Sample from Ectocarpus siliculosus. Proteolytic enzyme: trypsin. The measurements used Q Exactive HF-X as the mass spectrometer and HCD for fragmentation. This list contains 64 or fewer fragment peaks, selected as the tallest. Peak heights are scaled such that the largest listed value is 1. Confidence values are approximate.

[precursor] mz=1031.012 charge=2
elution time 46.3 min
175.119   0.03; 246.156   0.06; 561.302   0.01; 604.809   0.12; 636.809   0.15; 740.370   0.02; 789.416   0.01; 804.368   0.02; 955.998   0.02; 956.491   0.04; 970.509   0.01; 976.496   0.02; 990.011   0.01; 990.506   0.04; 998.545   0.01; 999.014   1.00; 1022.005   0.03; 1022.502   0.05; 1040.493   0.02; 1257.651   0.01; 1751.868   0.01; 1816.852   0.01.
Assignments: 175.119 (y1), 246.156 (y2), 804.368 (y7), 636.809 (y11^2), 561.302 (b5), 789.416 (b7), 1257.651 (b11), 740.370 (y7-CH4SO), 1040.493 (y9-NH3), 604.809 (y11-CH4SO^2), 1751.868 (b16-CH4SO), 999.014 (prec-CH4SO^2), 1022.005 (prec-H2O^2), 1022.502 (prec-NH3^2)
Peptide call: VALNYLDSQPRPGQM[Oxidation]EAR (0.90)
PTMs: oxidation on M15
Formula: C87H141N27O29S
Calculated monoisotopic mass: 2060.0109 Da
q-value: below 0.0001
Protein: Mannitol 1-phosphate dehydrogenase (MPDH1, D7FMJ8)
Position in protein: 473-490
Protein's organism: Ectocarpus siliculosus